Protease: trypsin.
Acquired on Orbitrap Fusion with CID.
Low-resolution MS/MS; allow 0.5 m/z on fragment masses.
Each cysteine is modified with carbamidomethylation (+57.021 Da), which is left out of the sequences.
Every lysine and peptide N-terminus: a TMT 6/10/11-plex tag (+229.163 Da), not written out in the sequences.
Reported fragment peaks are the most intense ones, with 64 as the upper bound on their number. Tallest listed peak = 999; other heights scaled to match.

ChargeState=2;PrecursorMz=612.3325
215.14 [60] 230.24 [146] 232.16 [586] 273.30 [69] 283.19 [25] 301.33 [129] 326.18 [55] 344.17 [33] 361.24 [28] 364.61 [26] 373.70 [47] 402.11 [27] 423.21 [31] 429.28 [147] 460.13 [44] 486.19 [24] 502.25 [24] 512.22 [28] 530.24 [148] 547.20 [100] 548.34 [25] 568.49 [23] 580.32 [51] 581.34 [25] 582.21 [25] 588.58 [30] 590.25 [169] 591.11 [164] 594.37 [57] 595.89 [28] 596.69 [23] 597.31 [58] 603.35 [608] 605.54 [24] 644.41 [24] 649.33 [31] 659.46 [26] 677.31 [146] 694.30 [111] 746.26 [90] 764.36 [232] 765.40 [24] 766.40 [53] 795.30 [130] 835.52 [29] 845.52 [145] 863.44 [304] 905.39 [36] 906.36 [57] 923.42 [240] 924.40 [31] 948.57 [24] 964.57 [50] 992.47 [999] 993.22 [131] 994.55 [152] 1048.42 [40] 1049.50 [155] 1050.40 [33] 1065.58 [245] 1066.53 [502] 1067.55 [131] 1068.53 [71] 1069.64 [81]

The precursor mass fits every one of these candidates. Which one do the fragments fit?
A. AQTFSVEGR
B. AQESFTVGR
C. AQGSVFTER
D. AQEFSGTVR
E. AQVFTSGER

AQTFSVEGR, labeled A.

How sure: 0.99
Assigned peaks: 232.16 = y2; 361.24 = y3; 460.13 = y4; 547.20 = y5; 694.30 = y6; 795.30 = y7; 923.42 = y8; 301.33 = b1; 429.28 = b2; 530.24 = b3; 677.31 = b4; 764.36 = b5; 863.44 = b6; 992.47 = b7; 1049.50 = b8; 215.14 = y2-NH3; 344.17 = y3-NH3; 905.39 = y8-H2O; 906.36 = y8-NH3; 512.22 = b3-H2O; 659.46 = b4-H2O; 845.52 = b6-H2O; 273.30 = a1; 502.25 = a3; 649.33 = a4; 603.35 = precursor-H2O++; 548.34 = y5 13C; 765.40 = b5 13C; 924.40 = y8 13C; 1050.40 = b8 13C